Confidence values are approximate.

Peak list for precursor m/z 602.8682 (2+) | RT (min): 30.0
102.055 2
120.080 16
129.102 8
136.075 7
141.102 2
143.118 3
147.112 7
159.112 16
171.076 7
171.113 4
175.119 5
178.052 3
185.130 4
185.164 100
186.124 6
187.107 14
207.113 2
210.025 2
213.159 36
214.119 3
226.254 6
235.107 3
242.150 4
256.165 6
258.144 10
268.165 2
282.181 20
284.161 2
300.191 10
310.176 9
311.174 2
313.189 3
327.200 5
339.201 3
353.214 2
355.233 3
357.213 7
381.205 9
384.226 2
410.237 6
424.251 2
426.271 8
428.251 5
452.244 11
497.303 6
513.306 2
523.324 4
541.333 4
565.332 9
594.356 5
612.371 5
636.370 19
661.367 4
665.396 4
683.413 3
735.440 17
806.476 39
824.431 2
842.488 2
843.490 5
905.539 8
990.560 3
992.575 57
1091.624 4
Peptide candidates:
1. LVSVAVALAAYK [99%]
Elemental formula: C57H97N13O15; Theoretical neutral mass: 1203.7227 Da; Measured neutral mass: 1203.722 Da; Peptide ends: one end was not made by the enzyme
Peak assignments: 147.112 (y1 +K); 310.176 (y2 +Y); 565.332 (y5 +LAA); 636.370 (y6 +A); 735.440 (y7 +V); 806.476 (y8 +A); 905.539 (y9 +V); 992.575 (y10 +S); 213.159 (b2 +LV); 300.191 (b3 +S); 129.102 (y1-H2O); 282.181 (b3-H2O); 185.164 (a2); 594.356 (precursor-NH3 2+); 143.118 (int(VA-CO)); 159.112 (int(VS-CO)); 171.113 (int(VA)); 185.130 (int(AL)); 187.107 (int(VS)); 207.113 (int(AY-CO)); 235.107 (int(AY)); 242.150 (int(AVA)); 256.165 (int(ALA)); 258.144 (int(SVA)); 327.200 (int(ALAA)); 355.233 (int(AVAL)); 357.213 (int(VSVA)); 136.075 (immonium Y)

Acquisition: Cleavage enzyme: trypsin. MS instrument: Orbitrap Exploris 480.